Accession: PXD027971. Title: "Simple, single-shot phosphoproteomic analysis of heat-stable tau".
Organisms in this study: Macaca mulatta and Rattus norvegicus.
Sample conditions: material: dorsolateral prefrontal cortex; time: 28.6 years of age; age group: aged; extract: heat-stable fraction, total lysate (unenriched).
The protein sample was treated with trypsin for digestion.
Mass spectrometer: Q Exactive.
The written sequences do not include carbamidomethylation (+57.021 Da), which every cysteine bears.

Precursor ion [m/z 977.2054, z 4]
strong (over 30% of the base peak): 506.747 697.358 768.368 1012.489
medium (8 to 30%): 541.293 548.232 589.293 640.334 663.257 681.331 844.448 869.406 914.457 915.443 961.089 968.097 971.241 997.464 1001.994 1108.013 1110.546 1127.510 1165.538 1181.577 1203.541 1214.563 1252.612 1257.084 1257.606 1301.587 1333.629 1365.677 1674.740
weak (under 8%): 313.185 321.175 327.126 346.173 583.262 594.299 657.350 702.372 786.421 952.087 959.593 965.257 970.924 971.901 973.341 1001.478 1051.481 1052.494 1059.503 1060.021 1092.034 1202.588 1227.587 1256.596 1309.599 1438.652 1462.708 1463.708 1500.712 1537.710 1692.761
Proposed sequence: NDPFTSDPFMKNPSLPSKLDPFESSDPFSSSSVSSK, good, 90%
Matched intensity: 44% | Cleavages seen: 14 of 35 | Taxon: Macaca mulatta | Measured neutral mass: 3904.792 Da
Ion assignments: y3 +SSK 321.18 | y6 +SSV 594.30 | y7 +S 681.33 | y8 +S 768.37 | y9 +F 915.44 | y10 +P 1012.49 | y10++ 506.75 | y11 +D 1127.51 | y12 +S 1214.56 | y13 +S 1301.59 | y16 +PFE 1674.74 | y20++ 1059.50 | y21++ +P 1108.01 | y24++ +PSL 1256.60 | b3 +NDP 327.13 | b26-H2O++ 1438.65 | PSK internal 313.19 | PFT internal 346.17 | PSKLD internal 541.29 | PFTSD internal 548.23 | PFESSD internal 663.26
Probable co-eluting peptide: AALEGFLAALQGDPPQAER [z=2] - b6 589.29 | y6 697.36 | b9 844.45 | y8 869.41 | y9 997.46 | y10 1110.55 | y11 1181.58 | y12 1252.61